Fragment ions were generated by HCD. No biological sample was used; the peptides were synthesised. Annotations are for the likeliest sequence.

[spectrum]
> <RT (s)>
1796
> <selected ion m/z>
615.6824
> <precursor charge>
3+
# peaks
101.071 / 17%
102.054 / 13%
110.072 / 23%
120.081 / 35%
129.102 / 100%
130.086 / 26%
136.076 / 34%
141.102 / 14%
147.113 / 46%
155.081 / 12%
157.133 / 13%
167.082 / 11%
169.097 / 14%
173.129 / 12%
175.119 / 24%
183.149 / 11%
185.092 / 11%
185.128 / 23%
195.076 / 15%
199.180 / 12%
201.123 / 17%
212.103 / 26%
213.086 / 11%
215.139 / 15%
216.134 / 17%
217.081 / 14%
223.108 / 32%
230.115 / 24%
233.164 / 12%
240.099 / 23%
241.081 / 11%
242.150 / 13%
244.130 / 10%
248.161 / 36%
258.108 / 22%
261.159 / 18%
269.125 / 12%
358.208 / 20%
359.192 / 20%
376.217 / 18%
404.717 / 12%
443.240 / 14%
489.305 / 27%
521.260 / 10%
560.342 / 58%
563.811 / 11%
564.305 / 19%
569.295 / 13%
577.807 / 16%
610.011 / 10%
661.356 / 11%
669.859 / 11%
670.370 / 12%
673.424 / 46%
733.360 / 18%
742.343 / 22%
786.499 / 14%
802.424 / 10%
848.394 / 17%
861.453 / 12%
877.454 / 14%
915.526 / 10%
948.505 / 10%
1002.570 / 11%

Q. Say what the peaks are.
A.
y1 +K	147.11
y2 +T	248.16
y3 +Q	376.22
y4 +L	489.31
y5 +A	560.34
y6 +L	673.42
y7 +L	786.50
y9 +SE	1002.57
b2 +QE	258.11
y1-H2O	129.10
y1-NH3	130.09
y3-H2O	358.21
y3-NH3	359.19
b2-H2O	240.10
b2-NH3	241.08
b5-NH3	569.30
b9-H2O²⁺	521.26
b10-H2O²⁺	577.81
b12-H2O²⁺	669.86
b12-NH3²⁺	670.37
a1	101.07
a2	230.12
p-NH3³⁺	610.01
immonium E	102.05

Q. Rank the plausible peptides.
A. QELSKKESELLALQTK (prob. 99%)

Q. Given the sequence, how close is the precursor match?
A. -0.1 ppm, based on a calculated m/z of 615.6824.

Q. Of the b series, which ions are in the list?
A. b2.

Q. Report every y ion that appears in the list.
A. y1, y2, y3, y4, y5, y6, y7 and y9.